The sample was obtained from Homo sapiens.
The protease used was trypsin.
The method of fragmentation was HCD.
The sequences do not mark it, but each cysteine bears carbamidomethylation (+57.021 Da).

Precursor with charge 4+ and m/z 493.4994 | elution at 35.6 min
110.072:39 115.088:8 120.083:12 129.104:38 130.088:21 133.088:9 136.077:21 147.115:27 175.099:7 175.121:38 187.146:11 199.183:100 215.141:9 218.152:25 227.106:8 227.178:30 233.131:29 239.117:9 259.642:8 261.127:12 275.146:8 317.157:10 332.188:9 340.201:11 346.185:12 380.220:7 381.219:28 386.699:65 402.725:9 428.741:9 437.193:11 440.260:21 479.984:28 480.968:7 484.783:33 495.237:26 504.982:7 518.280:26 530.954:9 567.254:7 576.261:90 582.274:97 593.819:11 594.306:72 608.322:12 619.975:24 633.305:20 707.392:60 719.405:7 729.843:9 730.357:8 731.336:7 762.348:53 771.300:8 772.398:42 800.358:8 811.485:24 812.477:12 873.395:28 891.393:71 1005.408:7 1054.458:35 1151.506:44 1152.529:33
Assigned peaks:
147.115,y1 +K
218.152,y2 +A
381.219,y3 +Y
518.280,y4 +H
259.642,y4++
633.305,y5 +D
317.157,y5++
762.348,y6 +E
891.393,y7 +E
1054.458,y8 +Y
1151.506,y9 +P
576.261,y9++
729.843,y12++ +HAV
582.274,y15+++ +GQT
619.975,y16+++ +L
227.178,b2 +IL
129.104,y1-H2O
130.088,y1-NH3
437.193,y7-H2O++
567.254,y9-H2O++
199.183,a2
233.131,PY-CO internal
239.117,TH internal
261.127,PY internal
771.300,PYEEDH internal
110.072,immonium H
136.077,immonium Y
Putative peptide: ILGQTHAVPYEEDHYAK (99%)
Chemical formula: C89H131N23O28 | Share of listed intensity explained: 56% | From protein: Sterile alpha motif domain-containing protein 7 (SAMD7, Q7Z3H4) | Precursor neutral mass: 1969.968 Da